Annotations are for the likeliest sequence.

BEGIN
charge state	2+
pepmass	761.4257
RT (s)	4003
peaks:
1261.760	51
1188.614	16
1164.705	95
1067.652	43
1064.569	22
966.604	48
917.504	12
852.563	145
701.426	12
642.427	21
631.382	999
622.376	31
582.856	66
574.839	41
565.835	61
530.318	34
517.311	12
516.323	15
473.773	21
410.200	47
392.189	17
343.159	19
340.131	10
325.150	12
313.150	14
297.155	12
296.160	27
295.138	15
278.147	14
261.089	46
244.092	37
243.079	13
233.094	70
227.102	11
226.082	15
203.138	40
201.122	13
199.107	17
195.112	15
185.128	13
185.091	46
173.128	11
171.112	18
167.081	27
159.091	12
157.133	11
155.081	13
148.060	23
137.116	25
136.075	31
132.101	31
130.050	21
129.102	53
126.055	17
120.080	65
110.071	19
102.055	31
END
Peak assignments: y1 (132.10), y2 (203.14), y6 (642.43), y8 (852.56), y9 (966.60), y10 (1067.65), y11 (1164.71), y11^2+ (582.86), y12 (1261.76), y12^2+ (631.38), b2 (261.09), y2-H2O (185.13), y12-H2O^2+ (622.38), b2-H2O (243.08), b3-H2O (340.13), b11-H2O (1188.61), a1 (102.06), a2 (233.09), int. LG (171.11), int. PP (195.11), int. PT (199.11), int. PPT-H2O (278.15), int. PTN-H2O (295.14), int. PPT (296.16), int. PTN (313.15), int. PPTN (410.20)
Proposed sequence: EMPPTNPIRLGLAL
Confidence in the match: confident
Mods: none
Theoretical neutral mass: 1520.8385 Da
Mass error: -1.1 ppm
Matched intensity: 72%
From protein: 14-3-3 protein sigma (SFN, P31947)
Location: 161-174
Species: Homo sapiens

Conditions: The sample comes from Homo sapiens. Sample details: material: cell lysate; method: SILAC, Q Exactive; silac pair: MCF-10A vs MCF-7. Dissociation method: HCD.